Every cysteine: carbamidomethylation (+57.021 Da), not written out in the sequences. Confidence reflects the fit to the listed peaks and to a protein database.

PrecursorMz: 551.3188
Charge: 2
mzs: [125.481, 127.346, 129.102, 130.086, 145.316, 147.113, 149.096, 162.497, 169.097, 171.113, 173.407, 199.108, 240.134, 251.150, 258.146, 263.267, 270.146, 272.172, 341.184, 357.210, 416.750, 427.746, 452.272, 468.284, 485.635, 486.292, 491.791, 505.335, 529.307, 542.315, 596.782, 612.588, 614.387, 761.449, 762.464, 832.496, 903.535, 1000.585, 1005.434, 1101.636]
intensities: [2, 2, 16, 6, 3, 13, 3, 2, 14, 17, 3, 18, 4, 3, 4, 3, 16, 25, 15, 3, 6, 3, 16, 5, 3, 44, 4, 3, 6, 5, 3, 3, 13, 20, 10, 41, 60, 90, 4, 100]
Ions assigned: 147.11 = y1 +K | 486.29 = y4 +PLE | 614.39 = y5 +K | 761.45 = y6 +F | 832.50 = y7 +A | 416.75 = y7++ | 903.54 = y8 +A | 452.27 = y8++ | 1000.59 = y9 +P | 199.11 = b2 +TP | 270.15 = b3 +A | 341.18 = b4 +A | 129.10 = y1-H2O | 130.09 = y1-NH3 | 258.15 = y2-H2O | 468.28 = y4-H2O | 491.79 = y9-H2O++ | 171.11 = a2 | 542.32 = p-H2O++ | 1101.64 = p | 169.10 = int. PA | 240.13 = int. PAA
Proposed peptides:
* TPAAFKPLEK (0.99)
Mods: none
Molecular formula: C52H84N12O14
Calculated monoisotopic mass: 1100.6230 Da
Explained intensity: 86%
Cleavages seen: 7 of 9
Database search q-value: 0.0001
Species: Trichoplusia ni
Order not shown by the fragments: P7-E9

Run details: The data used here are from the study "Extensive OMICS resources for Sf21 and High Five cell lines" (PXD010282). The study covers Spodoptera frugiperda and Trichoplusia ni. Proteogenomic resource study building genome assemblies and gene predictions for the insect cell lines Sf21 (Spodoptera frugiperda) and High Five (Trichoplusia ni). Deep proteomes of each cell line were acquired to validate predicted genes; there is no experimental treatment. The sample: strain: High Five; material: cells; extract: tryptic peptides, high pH reversed-phase prefractionated; method: MaxQuant Andromeda peak list, HCD FTMS. The enzyme used for digestion was trypsin. Processing: isotope clusters collapsed and converted to charge 1; other peaks left as measured.